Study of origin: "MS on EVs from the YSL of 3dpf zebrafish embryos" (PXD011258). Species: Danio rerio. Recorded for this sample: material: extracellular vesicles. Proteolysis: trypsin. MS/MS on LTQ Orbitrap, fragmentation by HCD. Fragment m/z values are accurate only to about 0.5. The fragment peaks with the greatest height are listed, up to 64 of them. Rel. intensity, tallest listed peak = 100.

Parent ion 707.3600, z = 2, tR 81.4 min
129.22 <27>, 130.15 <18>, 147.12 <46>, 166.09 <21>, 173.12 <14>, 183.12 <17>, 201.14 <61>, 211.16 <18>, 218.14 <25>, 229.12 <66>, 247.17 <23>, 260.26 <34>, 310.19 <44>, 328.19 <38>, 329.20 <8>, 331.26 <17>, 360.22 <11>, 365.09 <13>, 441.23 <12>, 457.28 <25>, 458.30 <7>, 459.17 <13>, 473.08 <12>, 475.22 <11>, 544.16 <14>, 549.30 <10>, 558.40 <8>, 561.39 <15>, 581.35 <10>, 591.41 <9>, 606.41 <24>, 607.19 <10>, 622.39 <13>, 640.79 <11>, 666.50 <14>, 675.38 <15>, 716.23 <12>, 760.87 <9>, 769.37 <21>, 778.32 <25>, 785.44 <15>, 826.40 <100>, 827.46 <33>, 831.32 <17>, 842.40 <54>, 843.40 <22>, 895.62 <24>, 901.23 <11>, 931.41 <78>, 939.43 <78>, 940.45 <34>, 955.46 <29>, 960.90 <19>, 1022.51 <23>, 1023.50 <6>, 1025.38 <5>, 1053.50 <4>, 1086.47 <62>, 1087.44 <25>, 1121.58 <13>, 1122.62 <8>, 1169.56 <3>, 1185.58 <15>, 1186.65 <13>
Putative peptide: EVVM[Oxidation]LGYGSMIAK [0.85]; EVVMLGYGSM[Oxidation]IAK [0.15]
Too few site-determining ions to place the modification firmly.
Formula: C62H104N14O19S2
Precursor error: +0.8 ppm
Matched intensity: 52%
Bond coverage: 10 of 12
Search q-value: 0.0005
Protein match: Vitellogenin 2 (vtg2, Q1MTC4)
Protein positions: 433-445
Measured neutral mass: 1412.705 Da
Fragment annotation, assuming the first:
  147.12 y1 +K
  218.14 y2 +A
  331.26 y3 +I
  549.30 y5 +SM
  606.41 y6 +G
  769.37 y7 +Y
  826.40 y8 +G
  939.43 y9 +L
  1086.47 y10 +M[Oxidation]
  1185.58 y11 +V
  229.12 b2 +EV
  328.19 b3 +V
  475.22 b4 +M[Oxidation]
  211.16 b2-H2O
  310.19 b3-H2O
  457.28 b4-H2O
  201.14 a2
  458.30 b4-H2O isotope
  827.46 y8 isotope
  940.45 y9 isotope
  1087.44 y10 isotope
  1186.65 y11 isotope